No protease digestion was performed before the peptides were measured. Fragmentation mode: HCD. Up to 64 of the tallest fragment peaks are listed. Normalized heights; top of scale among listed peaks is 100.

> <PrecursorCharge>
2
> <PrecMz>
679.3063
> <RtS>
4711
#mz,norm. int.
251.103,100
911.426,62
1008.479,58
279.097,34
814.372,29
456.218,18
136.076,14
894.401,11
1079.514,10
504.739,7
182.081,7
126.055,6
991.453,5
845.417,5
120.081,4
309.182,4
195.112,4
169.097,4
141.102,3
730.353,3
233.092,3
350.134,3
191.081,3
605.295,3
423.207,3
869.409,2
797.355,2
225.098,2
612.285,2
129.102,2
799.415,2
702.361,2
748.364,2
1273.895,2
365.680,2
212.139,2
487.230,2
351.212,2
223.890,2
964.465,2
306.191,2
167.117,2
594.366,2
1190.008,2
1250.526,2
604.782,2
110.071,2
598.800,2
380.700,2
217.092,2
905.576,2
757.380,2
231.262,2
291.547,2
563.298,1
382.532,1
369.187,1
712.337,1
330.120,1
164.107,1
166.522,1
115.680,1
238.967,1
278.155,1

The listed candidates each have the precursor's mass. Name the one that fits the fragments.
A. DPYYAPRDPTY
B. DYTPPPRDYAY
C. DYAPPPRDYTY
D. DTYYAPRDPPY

C. Matching b and y ions: 2 for A, 3 for B, 9 for C and 1 for D.

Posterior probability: 99%
Peak annotations: 136.076 [immonium Y], 141.102 [int AP-CO], 167.117 [int PP-CO], 169.097 [int AP], 182.081 [y1], 195.112 [int PP], 251.103 [a2], 279.097 [b2], 350.134 [b3], 351.212 [int PPR], 369.187 [int PRD], 456.218 [y7++], 504.739 [y8++], 730.353 [int PPRDYT], 814.372 [y6], 911.426 [y7], 991.453 [y8-NH3], 1008.479 [y8], 1079.514 [y9]